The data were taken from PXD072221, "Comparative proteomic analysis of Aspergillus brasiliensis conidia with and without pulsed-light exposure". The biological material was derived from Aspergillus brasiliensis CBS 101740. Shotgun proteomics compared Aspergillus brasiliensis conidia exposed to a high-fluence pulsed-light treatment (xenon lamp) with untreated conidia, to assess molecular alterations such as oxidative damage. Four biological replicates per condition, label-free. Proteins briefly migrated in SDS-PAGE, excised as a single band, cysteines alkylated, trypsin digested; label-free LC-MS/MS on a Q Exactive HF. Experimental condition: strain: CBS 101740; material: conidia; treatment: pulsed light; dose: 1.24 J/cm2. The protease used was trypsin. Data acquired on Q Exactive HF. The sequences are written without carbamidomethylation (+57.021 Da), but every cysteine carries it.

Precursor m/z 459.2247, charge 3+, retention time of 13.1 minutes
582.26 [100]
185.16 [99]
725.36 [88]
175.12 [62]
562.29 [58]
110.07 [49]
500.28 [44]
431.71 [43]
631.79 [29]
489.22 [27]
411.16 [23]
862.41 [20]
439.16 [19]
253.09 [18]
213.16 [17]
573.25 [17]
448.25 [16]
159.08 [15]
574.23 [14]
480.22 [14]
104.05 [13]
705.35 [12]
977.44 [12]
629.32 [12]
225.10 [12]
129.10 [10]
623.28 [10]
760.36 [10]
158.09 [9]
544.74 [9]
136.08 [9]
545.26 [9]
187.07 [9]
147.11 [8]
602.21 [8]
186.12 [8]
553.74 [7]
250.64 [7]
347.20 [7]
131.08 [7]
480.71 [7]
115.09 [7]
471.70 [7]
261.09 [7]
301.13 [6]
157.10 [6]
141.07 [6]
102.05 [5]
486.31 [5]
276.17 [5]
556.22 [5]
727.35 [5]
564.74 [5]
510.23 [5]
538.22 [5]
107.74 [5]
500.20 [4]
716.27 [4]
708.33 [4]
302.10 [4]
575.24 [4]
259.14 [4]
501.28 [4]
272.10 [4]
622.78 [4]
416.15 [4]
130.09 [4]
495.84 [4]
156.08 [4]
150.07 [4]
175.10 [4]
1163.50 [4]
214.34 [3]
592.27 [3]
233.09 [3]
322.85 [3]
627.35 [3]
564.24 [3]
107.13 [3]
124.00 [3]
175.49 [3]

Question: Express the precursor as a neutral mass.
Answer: Take the m/z, subtract 1.00728, multiply what remains by 3, and you get 1374.652 Da.

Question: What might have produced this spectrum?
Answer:
1) IVGEDHYNTATR, probability 0.99

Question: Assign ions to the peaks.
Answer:
- 102.05: E immonium
- 110.07: H immonium
- 129.10: internal VG-CO
- 136.08: Y immonium
- 157.10: internal VG
- 158.09: y1-NH3
- 159.08: internal GE-CO
- 175.12: y1
- 185.16: a2
- 187.07: internal GE
- 213.16: b2
- 225.10: internal DH-CO
- 253.09: internal DH
- 259.14: y2-NH3
- 276.17: y2
- 301.13: internal HY
- 302.10: internal GED
- 347.20: y3
- 416.15: internal DHY
- 431.71: y7++
- 439.16: internal GEDH
- 448.25: y4
- 480.22: y8-H2O++
- 480.71: y8-NH3++
- 489.22: y8++
- 544.74: y9-H2O++
- 553.74: y9++
- 562.29: y5
- 573.25: y10-H2O++
- 582.26: y10++
- 592.27: b11-H2O++
- 622.78: y11-H2O++
- 623.28: y11-NH3++
- 631.79: y11++
- 708.33: y6-NH3
- 725.36: y6
- 862.41: y7
- 977.44: y8
- 1163.50: y10